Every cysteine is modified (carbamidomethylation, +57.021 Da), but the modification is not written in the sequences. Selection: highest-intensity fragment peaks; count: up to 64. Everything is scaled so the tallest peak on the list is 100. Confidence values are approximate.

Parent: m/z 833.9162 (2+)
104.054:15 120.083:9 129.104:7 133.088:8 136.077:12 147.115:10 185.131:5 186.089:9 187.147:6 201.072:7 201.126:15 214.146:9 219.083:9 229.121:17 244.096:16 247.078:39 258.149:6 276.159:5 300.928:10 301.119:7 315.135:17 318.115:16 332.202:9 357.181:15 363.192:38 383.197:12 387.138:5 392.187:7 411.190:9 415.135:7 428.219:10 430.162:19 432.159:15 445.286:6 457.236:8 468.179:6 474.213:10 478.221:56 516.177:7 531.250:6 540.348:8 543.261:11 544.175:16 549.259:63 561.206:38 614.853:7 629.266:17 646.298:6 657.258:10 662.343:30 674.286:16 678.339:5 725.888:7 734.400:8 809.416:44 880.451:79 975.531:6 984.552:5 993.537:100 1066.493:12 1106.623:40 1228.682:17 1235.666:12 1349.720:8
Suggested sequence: MDANEIIAFIAN[+0.9840]SEK (confidence 99%)
Share of listed intensity explained: 77% | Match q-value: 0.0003 | Organism: Carnobacterium divergens | Measured neutral mass: 1665.818 Da
Fragment annotation:
immonium M	104.05
immonium F	120.08
y1-H2O	129.10
y1	147.12
int. IA	185.13
int. AN	186.09
a2	219.08
int. NE	244.10
b2	247.08
y2-H2O	258.15
y2	276.16
int. DAN	301.12
int. ANE	315.14
b3	318.12
int. IAF	332.20
int. NEI	357.18
y3	363.19
b4-NH3	415.14
int. ANEI	428.22
int. DANE	430.16
b4	432.16
int. IIAF	445.29
y4	478.22
y5-H2O	531.25
b5-NH3	544.18
y5	549.26
b5	561.21
a6	646.30
b6-NH3	657.26
y6	662.34
b6	674.29
y7	809.42
y8	880.45
y9-H2O	975.53
y9	993.54
y10	1106.62
y11	1235.67
y12	1349.72

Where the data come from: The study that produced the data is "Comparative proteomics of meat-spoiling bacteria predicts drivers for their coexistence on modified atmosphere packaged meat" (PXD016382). Sample details: material: bacterial cells; medium: meat simulation medium; time: exponential growth phase. The protease used was trypsin. Note that the data were acquired on Q Exactive HF-X with HCD fragmentation.